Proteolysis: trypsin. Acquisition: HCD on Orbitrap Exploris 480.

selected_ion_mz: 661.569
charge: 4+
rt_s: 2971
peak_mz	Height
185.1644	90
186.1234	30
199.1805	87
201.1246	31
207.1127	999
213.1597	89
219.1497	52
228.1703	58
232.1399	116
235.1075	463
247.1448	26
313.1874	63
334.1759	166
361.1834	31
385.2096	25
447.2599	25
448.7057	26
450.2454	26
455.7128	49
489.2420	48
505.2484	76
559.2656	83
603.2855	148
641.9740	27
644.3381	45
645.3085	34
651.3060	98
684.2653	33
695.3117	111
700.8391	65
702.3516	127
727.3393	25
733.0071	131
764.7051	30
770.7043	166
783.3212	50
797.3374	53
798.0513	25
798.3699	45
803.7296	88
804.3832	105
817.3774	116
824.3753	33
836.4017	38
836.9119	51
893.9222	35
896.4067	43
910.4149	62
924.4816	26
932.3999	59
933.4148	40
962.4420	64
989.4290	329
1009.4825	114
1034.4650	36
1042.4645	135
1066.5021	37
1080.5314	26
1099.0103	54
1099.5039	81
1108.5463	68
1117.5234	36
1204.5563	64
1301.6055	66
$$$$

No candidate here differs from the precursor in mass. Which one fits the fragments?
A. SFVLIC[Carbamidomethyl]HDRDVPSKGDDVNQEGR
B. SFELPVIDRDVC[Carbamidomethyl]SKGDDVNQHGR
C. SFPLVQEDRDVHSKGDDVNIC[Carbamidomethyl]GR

Answer: A
The matched b and y ions number 27 for A, 4 for B and 4 for C.

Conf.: 99%
Interpreted peaks: 185.1644 int VL-CO; 186.1234 int KG; 207.1127 a2; 213.1597 int VL; 219.1497 int FV-CO; 232.1399 y2; 235.1075 b2; 247.1448 int FV; 313.1874 int PSK; 334.1759 b3; 361.1834 y3; 447.2599 b4; 489.2420 y4; 559.2656 y10^2; 603.2855 y5; 641.9740 y17^3; 651.3060 y12^2; 695.3117 y18^3; 700.8391 y13^2; 702.3516 y6; 733.0071 y19^3; 770.7043 y20^3; 803.7296 y21^3; 817.3774 y7; 836.4017 y15^2; 893.9222 y16^2; 932.3999 y8; 962.4420 y17^2; 989.4290 y9; 1042.4645 y18^2; 1099.0103 y19^2; 1099.5039 y10-H2O; 1117.5234 y10; 1204.5563 y11; 1301.6055 y12